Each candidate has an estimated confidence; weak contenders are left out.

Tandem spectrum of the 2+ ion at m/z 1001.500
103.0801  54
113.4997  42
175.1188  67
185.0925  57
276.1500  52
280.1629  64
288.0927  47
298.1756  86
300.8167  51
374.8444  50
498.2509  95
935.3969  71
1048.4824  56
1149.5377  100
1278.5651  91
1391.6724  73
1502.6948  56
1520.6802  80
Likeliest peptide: IPSLAELETIEQEEASSR
Confidence in the match: 0.90
Mods: none
Explained intensity: 75%
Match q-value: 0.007
Stretches of unproven order: I1-S3, L4-A5, E11-S17
Peak assignments: y1 (175.1188), internal-PS (185.0925), b3-H2O (280.1629), b3 (298.1756), internal-PSLAE (498.2509), y8 (935.3969), y9 (1048.4824), y10 (1149.5377), y11 (1278.5651), y12 (1391.6724), y13-H2O (1502.6948), y13 (1520.6802)

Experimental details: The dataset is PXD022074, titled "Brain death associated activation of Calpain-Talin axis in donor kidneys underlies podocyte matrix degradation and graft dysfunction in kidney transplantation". Source organism: Homo sapiens. Sample conditions: run type: fraction series; material: kidney cortex biopsy, pooled; fraction: gel slice 08. For digestion, trypsin was used. Measurements were performed with Q Exactive HF as the instrument.